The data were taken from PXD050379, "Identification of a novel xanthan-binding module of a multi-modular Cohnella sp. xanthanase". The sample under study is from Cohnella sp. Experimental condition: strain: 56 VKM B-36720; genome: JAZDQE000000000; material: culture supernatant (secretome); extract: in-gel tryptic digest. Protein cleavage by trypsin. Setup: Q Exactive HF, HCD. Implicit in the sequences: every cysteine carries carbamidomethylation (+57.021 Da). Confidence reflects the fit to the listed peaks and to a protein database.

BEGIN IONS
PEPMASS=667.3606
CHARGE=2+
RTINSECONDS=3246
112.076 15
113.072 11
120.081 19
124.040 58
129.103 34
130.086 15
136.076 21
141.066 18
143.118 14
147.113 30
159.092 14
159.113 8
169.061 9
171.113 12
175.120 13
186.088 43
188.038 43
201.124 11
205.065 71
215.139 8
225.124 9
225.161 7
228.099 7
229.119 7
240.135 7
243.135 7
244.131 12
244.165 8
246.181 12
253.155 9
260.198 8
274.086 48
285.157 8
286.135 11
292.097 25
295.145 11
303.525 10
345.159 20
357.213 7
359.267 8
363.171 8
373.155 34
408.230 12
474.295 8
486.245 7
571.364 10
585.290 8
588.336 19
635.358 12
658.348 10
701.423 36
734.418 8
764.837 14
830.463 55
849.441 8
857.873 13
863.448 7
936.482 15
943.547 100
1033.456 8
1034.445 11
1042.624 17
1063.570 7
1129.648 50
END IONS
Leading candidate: GM[Oxidation]SVLELNDLVK
Posterior probability: 99%
Alternative assignments: none in contention
Mods: oxidation on M2
Theoretical neutral mass: 1332.6959 Da
Intensity explained: 55%
Measured neutral mass: 1332.707 Da
Explained peaks: 129.103 (y1-H2O), 130.086 (y1-NH3), 141.066 (b2-CH4SO), 147.113 (y1), 201.124 (internal DL-CO), 205.065 (b2), 215.139 (internal LE-CO), 225.124 (internal LE-H2O), 228.099 (b3-CH4SO), 229.119 (internal DL), 243.135 (internal LE), 246.181 (y2), 274.086 (b3-H2O), 292.097 (b3), 359.267 (y3), 373.155 (b4-H2O), 474.295 (y4), 588.336 (y5), 635.358 (precursor-CH4SO++), 658.348 (precursor-H2O++), 701.423 (y6), 830.463 (y7), 943.547 (y8), 1042.624 (y9), 1129.648 (y10)